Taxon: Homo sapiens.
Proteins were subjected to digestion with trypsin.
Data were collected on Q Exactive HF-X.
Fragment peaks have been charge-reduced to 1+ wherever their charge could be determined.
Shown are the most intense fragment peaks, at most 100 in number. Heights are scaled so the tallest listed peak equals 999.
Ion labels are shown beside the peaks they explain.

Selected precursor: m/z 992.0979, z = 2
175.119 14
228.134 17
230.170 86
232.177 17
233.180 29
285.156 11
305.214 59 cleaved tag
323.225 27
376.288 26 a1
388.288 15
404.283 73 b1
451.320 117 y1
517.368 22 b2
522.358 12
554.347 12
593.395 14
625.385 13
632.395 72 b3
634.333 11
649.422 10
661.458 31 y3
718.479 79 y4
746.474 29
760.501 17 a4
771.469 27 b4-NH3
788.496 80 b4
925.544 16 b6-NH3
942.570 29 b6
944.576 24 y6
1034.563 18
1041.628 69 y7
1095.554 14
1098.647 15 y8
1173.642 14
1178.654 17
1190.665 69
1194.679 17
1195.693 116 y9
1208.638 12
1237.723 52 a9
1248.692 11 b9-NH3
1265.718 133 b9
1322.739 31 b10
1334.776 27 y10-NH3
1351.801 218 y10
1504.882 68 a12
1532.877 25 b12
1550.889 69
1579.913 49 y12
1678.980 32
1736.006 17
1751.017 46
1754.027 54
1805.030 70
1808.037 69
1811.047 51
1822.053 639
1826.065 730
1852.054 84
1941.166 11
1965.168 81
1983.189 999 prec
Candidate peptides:
#1 [TMTpro]-VLDRPGPPEGPLK[TMTpro], probability 99%
Chemical formula: C78[13C]14H153N19[15N]4O24
Mass error: +0.1 ppm
Intensity explained: 51%
Bonds covered: 10 of 12
Source protein: Titin (TTN, Q8WZ42)
Stretches of unproven order: P8-E9, P11-L12